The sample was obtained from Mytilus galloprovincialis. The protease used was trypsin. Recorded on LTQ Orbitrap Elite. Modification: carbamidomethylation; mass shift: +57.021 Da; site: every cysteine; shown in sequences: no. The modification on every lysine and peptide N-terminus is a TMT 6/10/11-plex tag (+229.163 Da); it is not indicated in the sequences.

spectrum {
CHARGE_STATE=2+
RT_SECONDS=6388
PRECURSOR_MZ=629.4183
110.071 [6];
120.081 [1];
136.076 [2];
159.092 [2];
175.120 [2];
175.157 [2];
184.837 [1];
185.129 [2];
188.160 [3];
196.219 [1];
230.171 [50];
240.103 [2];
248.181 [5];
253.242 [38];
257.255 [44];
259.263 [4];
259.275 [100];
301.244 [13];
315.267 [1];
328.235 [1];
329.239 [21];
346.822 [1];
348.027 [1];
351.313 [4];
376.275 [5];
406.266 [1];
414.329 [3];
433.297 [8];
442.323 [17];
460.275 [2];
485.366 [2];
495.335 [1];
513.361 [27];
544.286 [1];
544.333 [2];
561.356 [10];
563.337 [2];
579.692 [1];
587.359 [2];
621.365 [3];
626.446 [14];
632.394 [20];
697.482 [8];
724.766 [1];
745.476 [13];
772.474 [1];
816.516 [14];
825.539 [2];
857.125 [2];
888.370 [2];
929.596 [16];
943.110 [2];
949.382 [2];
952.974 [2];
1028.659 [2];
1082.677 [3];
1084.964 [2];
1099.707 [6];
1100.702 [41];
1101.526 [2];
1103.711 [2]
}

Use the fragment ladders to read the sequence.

A precursor at m/z 629.4183 with charge 2+ means a neutral mass of 1256.822 Da.

y series, C-terminal residue first, counted from water plus a proton (19.018):
y1 376.275: +357.257 = K(+229.16)
y2 433.297: +57.022 = G
y3 561.356: +128.059 = Q
y4 632.394: +71.038 = A
y5 745.476: +113.082 = L/I
y6 816.516: +71.040 = A
y7 929.596: +113.080 = L/I
What is left from the last y ion to MH+: 328.23 = V with the terminal +229.16

b ions read from the N-terminal end; the starting point is a proton (1.007):
b1 329.239: +328.232 = V with the terminal +229.16
b2 442.323: +113.084 = L/I
b3 513.361: +71.038 = A
b4 626.446: +113.085 = L/I
b5 697.482: +71.036 = A
b6 825.539: +128.057 = Q
Between the last b ion and the whole peptide (MH+ - H2O): 414.28 = a gap (could be G + K(+229.16), in either order)

With a calculated mass of 1256.822 Da, VIAIAQGK is the matched peptide. Caveat: nothing in these steps tells L from I.

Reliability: confident, 99%
Ions assigned: {"230.171": "intact tag", "301.244": "a1", "329.239": "b1", "376.275": "y1", "414.329": "a2", "433.297": "y2", "442.323": "b2", "485.366": "a3", "513.361": "b3", "544.333": "y3-NH3", "561.356": "y3", "626.446": "b4", "632.394": "y4", "697.482": "b5", "745.476": "y5", "816.516": "y6", "825.539": "b6", "929.596": "y7"}